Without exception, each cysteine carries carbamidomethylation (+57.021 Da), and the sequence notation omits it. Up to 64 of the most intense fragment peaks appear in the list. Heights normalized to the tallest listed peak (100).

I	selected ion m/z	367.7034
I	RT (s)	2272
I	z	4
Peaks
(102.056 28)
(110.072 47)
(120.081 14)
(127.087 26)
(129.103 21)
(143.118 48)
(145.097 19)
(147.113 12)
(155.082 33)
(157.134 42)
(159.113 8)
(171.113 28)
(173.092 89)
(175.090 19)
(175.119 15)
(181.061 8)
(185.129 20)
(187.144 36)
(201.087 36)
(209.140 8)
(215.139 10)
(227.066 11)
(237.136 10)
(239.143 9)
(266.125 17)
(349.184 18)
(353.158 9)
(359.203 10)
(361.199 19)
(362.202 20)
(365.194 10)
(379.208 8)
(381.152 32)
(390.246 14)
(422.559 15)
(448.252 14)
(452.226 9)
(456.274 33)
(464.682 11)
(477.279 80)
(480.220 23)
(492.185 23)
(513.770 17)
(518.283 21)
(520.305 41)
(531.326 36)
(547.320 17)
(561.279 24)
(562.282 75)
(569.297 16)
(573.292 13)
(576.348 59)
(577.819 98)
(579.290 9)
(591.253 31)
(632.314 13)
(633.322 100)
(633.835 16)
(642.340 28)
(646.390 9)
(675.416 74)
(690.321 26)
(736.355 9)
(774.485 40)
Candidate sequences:
  LAEDGAHVVVSSRK (very high)
Modified residues: none
Calculated mass: 1466.7841 Da
Mass error: +0.2 ppm
Intensity explained: 49%
Bonds covered: 10 of 13
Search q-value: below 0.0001
From protein: Dehydrogenase/reductase SDR family member 4 (Dhrs4, Q99LB2)
Organism: Mus musculus
Assignments: 577.819 is y11^2, 173.092 is int(AE-CO), 477.279 is y4, 675.416 is y6, 576.348 is y5, 110.072 is imm H, 157.134 is a2, 520.305 is y10^2, 774.485 is y7, 201.087 is int(AE), 456.274 is y8^2, 381.152 is int(DGAH), 642.340 is y12^2, 102.056 is imm E, 129.103 is y1-H2O, 185.129 is b2, 266.125 is int(GAH), 390.246 is y3, 147.113 is y1, 237.136 is int(HV), 365.194 is int(GAHV), 239.143 is y4^2, 209.140 is int(HV-CO)

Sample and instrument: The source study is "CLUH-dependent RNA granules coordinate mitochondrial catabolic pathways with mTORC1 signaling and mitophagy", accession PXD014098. Species sampled: Mus musculus. Sample conditions: material: primary hepatocytes; genotype: liver-specific Cluh knockout. The digesting enzyme was trypsin. The mass spectrometer used was Q Exactive, with HCD as the fragmentation method.